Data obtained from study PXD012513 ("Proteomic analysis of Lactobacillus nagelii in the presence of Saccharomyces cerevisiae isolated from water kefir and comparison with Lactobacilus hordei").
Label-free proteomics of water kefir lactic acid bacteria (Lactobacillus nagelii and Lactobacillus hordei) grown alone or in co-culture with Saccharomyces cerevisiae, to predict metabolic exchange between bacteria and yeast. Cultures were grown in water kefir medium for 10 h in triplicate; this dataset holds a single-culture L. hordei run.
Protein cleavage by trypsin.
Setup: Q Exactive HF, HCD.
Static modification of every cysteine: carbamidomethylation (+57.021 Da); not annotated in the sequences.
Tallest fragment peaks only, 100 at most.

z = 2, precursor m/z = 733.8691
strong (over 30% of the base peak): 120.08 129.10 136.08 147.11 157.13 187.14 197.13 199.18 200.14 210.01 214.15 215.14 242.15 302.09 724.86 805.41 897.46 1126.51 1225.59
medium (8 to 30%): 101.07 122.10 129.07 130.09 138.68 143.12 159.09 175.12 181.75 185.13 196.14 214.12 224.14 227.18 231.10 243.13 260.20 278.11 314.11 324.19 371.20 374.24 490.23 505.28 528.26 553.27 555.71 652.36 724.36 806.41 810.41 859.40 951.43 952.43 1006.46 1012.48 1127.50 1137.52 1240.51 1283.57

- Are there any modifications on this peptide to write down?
  No, none to report.

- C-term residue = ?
  Lysine [K].

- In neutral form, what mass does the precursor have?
  It is 1465.724 Da, since (m/z − 1.00728) × 2 gives that value.

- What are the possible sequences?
  QIVNDSSAFMNLK
Confidence: firm, 99%

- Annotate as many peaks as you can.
  147.11 (y1), 260.20 (y2), 374.24 (y3), 505.28 (y4), 652.36 (y5), 810.41 (y7), 897.46 (y8), 1012.48 (y9), 1126.51 (y10), 1225.59 (y11), 242.15 (b2), 129.10 (y1-H2O), 130.09 (y1-NH3), 224.14 (b2-H2O), 324.19 (b3-NH3), 553.27 (b5-NH3), 101.07 (a1), 214.15 (a2), 724.86 (precursor-H2O++), 120.08 (imm. F)
Likely interfering peptide: AIYNFMLDEHSK, 2+, precursor 734.35. Ions: 185.13 (b2), 371.20 (y3), 859.40 (y7), 1006.46 (y8), 1283.57 (y10)